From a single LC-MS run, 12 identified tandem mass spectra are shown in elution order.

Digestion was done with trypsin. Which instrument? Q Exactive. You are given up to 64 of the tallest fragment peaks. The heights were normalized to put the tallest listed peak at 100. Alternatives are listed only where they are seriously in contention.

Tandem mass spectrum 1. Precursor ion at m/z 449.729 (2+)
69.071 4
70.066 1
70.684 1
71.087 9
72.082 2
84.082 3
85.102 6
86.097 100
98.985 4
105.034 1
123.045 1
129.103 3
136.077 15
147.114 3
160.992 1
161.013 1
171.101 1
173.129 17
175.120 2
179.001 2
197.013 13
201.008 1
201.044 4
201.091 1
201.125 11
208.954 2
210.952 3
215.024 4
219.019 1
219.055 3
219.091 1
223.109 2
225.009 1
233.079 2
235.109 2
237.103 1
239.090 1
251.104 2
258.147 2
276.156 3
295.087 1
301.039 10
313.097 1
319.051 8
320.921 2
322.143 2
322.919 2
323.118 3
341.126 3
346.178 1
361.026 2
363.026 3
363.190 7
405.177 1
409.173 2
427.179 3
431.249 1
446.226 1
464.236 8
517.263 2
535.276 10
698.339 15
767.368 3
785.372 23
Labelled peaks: 147.114 y1 +K, 276.156 y2 +E, 363.190 y3 +S, 464.236 y4 +T, 535.276 y5 +A, 698.339 y6 +Y, 785.372 y7 +S, 201.125 b2 +IS, 129.103 y1-18, 258.147 y2-18, 446.226 y4-18, 517.263 y5-18, 767.368 y7-18, 346.178 b3-18, 173.129 a2, 223.109 int SY-28, 235.109 int YA, 251.104 int SY, 322.143 int SYA, 84.082 imm K-17, 86.097 imm L/I, 136.077 imm Y
Best match: ISYATSEK (near certain, 99%)
Cleavages seen: 7 of 7; Observed mass: 897.443 Da

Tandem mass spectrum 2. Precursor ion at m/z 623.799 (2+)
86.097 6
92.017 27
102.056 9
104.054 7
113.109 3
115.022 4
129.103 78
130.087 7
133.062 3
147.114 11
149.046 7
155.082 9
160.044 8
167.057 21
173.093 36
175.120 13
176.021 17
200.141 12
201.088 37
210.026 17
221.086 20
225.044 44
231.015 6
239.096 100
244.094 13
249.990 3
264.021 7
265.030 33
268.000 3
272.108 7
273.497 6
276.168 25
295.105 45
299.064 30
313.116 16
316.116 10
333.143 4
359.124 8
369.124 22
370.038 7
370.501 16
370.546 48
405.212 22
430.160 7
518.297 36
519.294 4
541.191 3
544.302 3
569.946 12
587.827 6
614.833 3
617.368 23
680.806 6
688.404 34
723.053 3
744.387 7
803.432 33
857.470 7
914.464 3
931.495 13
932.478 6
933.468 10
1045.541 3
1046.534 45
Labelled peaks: 175.120 y1 +R, 276.168 y2 +T, 405.212 y3 +E, 518.297 y4 +I, 617.368 y5 +V, 688.404 y6 +A, 803.432 y7 +D, 931.495 y8 +Q, 201.088 b2 +AE, 316.116 b3 +D, 914.464 y8-17, 541.191 b5-18, 173.093 a2, 359.124 int DQD, 430.160 int DQDA, 86.097 imm L/I, 102.056 imm E
Best match: AEDQDAVIETR (near certain, 99%)
Cleavages seen: 9 of 10; Observed mass: 1245.583 Da

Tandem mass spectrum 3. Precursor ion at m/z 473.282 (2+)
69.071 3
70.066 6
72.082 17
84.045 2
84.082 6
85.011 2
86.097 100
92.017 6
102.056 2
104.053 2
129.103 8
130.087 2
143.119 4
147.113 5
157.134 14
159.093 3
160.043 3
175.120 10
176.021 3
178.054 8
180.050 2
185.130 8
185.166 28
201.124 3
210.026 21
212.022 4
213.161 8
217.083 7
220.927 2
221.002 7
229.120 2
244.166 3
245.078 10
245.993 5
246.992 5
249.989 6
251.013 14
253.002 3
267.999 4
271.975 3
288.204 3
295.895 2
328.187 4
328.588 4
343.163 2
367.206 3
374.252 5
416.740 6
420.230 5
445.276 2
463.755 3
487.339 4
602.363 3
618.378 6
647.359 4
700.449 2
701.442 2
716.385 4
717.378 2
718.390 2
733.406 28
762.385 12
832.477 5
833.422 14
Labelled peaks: 175.120 y1 +R, 374.252 y3 +AK, 487.339 y4 +I, 618.378 y5 +M, 733.406 y6 +D, 367.206 y6(2+), 832.477 y7 +V, 416.740 y7(2+), 213.161 b2 +IV, 328.187 b3 +D, 716.385 y6-17, 185.166 a2, 72.082 imm V, 84.082 imm K-17, 86.097 imm L/I, 104.053 imm M
Best match: IVDMIAKR (near certain, 99%)
Cleavages seen: 6 of 7; Observed mass: 944.549 Da
Apparently also in the isolation window: IADNIC[Carbamidomethyl]IK (2+, m/z 473.75): 147.113 y1, 185.130 b2, 420.230 y3, 647.359 y5, 762.385 y6, 833.422 y7

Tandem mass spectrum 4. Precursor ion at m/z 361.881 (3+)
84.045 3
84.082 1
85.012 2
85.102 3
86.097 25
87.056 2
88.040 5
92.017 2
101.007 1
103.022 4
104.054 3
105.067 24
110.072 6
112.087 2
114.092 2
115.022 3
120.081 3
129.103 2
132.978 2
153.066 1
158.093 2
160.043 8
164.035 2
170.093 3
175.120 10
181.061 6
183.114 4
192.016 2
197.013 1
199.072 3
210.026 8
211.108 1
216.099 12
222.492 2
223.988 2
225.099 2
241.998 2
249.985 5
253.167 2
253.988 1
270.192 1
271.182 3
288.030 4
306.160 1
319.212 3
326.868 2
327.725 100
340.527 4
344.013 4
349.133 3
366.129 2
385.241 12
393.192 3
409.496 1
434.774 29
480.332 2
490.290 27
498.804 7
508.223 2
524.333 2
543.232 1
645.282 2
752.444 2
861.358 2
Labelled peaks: 175.120 y1 +R, 271.182 y4(2+) +RPI, 327.725 y5(2+) +I, 385.241 y6(2+) +D, 434.774 y7(2+) +V, 498.804 y8(2+) +Q, 216.099 b2 +SQ, 158.093 y1-17, 270.192 y2-18, 524.333 y4-17, 319.212 y5-17(2+), 752.444 y6-17, 490.290 y8-17(2+), 199.072 b2-17, 480.332 int IRPI, 84.045 imm Q-17, 86.097 imm L/I, 88.040 imm D, 112.087 imm R-17
Best match: SQVDIRPIR (near certain, 99%)
Cleavages seen: 6 of 8; Observed mass: 1082.621 Da

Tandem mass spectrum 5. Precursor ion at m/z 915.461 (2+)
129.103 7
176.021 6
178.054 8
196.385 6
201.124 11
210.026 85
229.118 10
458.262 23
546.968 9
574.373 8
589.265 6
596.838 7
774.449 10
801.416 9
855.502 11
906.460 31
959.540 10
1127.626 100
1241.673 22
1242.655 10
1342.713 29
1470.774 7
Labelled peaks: 574.373 y5, 774.449 y7 +AE, 959.540 y9 +NA, 1127.626 y11 +PA, 1241.673 y12 +N, 1342.713 y13 +T, 1470.774 y15 +GA, 801.416 y16(2+) +M, 229.118 b2 +EV, 589.265 b6, 129.103 y1-18, 201.124 a2, 906.460 p-18(2+)
Best match: EVMGATNPANAAEGTIRK (very likely, 90%)
Cleavages seen: 8 of 17; Observed mass: 1828.907 Da

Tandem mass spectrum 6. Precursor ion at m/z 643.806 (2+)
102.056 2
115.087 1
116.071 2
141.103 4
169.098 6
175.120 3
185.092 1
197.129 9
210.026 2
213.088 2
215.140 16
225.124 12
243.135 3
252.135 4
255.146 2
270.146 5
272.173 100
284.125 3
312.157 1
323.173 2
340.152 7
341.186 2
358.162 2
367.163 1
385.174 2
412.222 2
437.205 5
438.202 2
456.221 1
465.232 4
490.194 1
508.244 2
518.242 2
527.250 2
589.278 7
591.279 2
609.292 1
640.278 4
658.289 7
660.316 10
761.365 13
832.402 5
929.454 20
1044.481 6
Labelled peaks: 175.120 y1 +R, 272.173 y2 +P, 518.242 y4 +MD, 589.278 y5 +A, 660.316 y6 +A, 761.365 y7 +T, 832.402 y8 +A, 929.454 y9 +P, 465.232 y9(2+), 1044.481 y10 +D, 243.135 b2 +EL, 358.162 b3 +D, 255.146 y2-17, 456.221 y9-18(2+), 225.124 b2-18, 340.152 b3-18, 437.205 b4-18, 508.244 b5-18, 609.292 b6-18, 102.056 a1, 215.140 a2, 141.103 int PA-28, 169.098 int PA, 185.092 int DP-28, 213.088 int DP, 252.135 int PAT-18, 270.146 int PAT, 284.125 int DPA, 341.186 int PATA, 385.174 int DPAT, 412.222 int PATAA
Best match: ELDPATAAMDPR (near certain, 99%)
Cleavages seen: 9 of 11; Observed mass: 1285.597 Da

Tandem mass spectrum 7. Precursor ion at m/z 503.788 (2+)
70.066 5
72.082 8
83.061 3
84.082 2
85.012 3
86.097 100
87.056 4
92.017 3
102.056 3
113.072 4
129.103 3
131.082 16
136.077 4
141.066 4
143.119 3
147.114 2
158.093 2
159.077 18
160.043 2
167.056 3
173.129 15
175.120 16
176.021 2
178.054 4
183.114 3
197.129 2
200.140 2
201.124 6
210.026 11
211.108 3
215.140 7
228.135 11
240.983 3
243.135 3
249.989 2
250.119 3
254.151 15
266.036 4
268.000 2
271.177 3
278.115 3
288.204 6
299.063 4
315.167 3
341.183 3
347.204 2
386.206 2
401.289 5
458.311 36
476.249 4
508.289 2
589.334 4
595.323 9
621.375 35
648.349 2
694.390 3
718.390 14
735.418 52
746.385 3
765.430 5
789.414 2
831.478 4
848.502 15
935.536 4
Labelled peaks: 175.120 y1 +R, 288.204 y2 +L, 401.289 y3 +L, 458.311 y4 +G, 621.375 y5 +Y, 735.418 y6 +N, 848.502 y7 +L, 935.536 y8 +S, 159.077 b2 +AS, 386.206 b4 +LN, 158.093 y1-17, 271.177 y2-17, 718.390 y6-17, 831.478 y7-17, 141.066 b2-18, 254.151 b3-18, 131.082 a2, 173.129 int SL-28, 183.114 int SL-18, 200.140 int LN-28, 201.124 int SL, 228.135 int LN, 250.119 int NY-28, 278.115 int NY, 315.167 int SLN, 86.097 imm L/I, 87.056 imm N, 136.077 imm Y
Best match: ASLNYGLLR (near certain, 99%)
Cleavages seen: 8 of 8; Observed mass: 1005.561 Da

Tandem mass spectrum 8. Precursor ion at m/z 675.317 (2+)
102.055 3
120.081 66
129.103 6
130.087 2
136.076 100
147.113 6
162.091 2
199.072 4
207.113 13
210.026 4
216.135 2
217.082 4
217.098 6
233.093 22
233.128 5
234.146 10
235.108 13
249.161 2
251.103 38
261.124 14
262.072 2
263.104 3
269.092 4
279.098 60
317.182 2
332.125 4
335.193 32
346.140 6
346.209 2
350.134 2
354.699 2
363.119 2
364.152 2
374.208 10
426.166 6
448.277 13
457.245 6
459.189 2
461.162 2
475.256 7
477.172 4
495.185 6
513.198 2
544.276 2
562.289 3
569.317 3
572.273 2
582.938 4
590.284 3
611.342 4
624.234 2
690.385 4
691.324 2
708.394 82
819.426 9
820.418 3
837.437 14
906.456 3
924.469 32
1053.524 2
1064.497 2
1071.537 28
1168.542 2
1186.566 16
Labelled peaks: 147.113 y1 +K, 234.146 y2 +S, 335.193 y3 +T, 448.277 y4 +I, 611.342 y5 +Y, 708.394 y6 +P, 354.699 y6(2+), 837.437 y7 +E, 924.469 y8 +S, 1071.537 y9 +F, 1186.566 y10 +D, 279.098 b2 +YD, 426.166 b3 +F, 513.198 b4 +S, 129.103 y1-18, 130.087 y1-17, 216.135 y2-18, 317.182 y3-18, 690.385 y6-18, 819.426 y7-18, 906.456 y8-18, 1053.524 y9-18, 495.185 b4-18, 624.234 b5-18, 251.103 a2, 199.072 int SE-18, 207.113 int FS-28, 217.082 int SE, 217.098 int FS-18, 233.128 int PY-28, 235.108 int FS, 261.124 int PY, 263.104 int DF, 332.125 int DFS-18, 346.140 int FSE-18, 350.134 int DFS, 364.152 int FSE, 374.208 int PYI, 475.256 int PYIT, 562.289 int PYITS, 102.055 imm E, 120.081 imm F, 136.076 imm Y
Best match: YDFSEPYITSK (near certain, 99%)
Cleavages seen: 10 of 10; Observed mass: 1348.619 Da

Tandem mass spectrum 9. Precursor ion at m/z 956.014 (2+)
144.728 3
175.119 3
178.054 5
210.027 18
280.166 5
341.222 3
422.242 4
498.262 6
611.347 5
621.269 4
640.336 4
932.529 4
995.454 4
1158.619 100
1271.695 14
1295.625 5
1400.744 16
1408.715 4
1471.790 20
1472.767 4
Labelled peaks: 175.119 y1 +R, 932.529 y10, 1158.619 y12 +PE, 1271.695 y13 +L, 1400.744 y14 +E, 1471.790 y15 +A, 640.336 b7, 422.242 b5-18, 498.262 int PSIAE, 611.347 int PSIAEL
Best match: AAPSIAELPEGAVVGSSSLR (very likely, 90%)
Cleavages seen: 6 of 19; Observed mass: 1910.013 Da

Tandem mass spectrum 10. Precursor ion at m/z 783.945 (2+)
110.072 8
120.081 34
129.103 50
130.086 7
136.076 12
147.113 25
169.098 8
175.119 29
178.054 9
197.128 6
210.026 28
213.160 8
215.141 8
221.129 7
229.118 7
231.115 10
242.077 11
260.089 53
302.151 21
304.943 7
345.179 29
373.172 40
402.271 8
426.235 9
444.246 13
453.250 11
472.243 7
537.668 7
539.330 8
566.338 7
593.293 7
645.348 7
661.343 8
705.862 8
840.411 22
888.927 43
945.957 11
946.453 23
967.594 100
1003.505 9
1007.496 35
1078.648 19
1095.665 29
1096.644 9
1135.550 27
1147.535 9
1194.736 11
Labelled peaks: 147.113 y1 +K, 402.271 y4 +AAL, 967.594 y10, 1095.665 y11 +Q, 1194.736 y12 +V, 260.089 b3 +GSD, 373.172 b4 +L, 472.243 b5 +V, 129.103 y1-18, 130.086 y1-17, 242.077 b3-18, 345.179 a4, 444.246 a5, 453.250 int PVNAA
Best match: GSDLVQPVNAAIAALK (very likely, 90%)
Cleavages seen: 6 of 15; Observed mass: 1565.875 Da

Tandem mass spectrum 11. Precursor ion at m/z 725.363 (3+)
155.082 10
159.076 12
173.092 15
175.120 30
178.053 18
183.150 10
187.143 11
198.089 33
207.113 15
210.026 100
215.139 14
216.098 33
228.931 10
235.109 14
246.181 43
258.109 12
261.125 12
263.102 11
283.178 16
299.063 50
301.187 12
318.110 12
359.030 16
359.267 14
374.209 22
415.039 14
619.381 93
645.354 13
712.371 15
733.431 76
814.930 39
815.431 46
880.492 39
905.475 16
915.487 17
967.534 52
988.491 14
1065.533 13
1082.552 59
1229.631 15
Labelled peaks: 246.181 y2 +VK, 359.267 y3 +I, 619.381 y5 +PY, 733.431 y6 +N, 880.492 y7 +F, 967.534 y8 +S, 1082.552 y9 +D, 1229.631 y10 +F, 216.098 b3 +GGT, 1065.533 y9-17, 198.089 b3-18, 159.076 int GT, 187.143 int TL-28, 207.113 int SF-28, 215.139 int TL, 235.109 int SF, 261.125 int PY, 263.102 int FD, 374.209 int PYI
Best match: GGTLNSTVGGTFDSFNPYIVK (very likely, 90%)
Cleavages seen: 9 of 20; Observed mass: 2173.067 Da

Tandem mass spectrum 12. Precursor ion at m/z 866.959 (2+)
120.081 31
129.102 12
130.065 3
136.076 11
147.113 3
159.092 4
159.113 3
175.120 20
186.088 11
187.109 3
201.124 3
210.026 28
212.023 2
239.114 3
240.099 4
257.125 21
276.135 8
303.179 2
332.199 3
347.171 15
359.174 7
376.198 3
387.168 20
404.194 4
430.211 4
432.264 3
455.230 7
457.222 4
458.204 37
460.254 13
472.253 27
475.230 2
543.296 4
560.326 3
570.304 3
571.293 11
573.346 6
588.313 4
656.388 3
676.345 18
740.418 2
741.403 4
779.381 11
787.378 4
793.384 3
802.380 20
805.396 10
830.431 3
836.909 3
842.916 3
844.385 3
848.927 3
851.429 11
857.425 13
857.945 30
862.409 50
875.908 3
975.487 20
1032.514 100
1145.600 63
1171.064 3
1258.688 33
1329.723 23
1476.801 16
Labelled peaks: 175.120 y1 +R, 472.253 y4 +PAE, 676.345 y6 +GF, 805.396 y7 +E, 862.409 y8 +G, 975.487 y9 +L, 1032.514 y10 +G, 1145.600 y11 +L, 1258.688 y12 +L, 1329.723 y13 +A, 1476.801 y14 +F, 186.088 b2 +QG, 257.125 b3 +A, 404.194 b4 +F, 475.230 b5 +A, 588.313 b6 +L, 455.230 y4-17, 787.378 y7-18, 239.114 b3-18, 240.099 b3-17, 387.168 b4-17, 457.222 b5-18, 458.204 b5-17, 570.304 b6-18, 571.293 b6-17, 740.418 b8-18, 741.403 b8-17, 376.198 a4, 857.945 p-18(2+), 276.135 int GAF, 332.199 int FAL, 347.171 int GAFA, 120.081 imm F
Best match: QGAFALLGLGEGFPAER (near certain, 99%)
Cleavages seen: 12 of 16; Observed mass: 1731.903 Da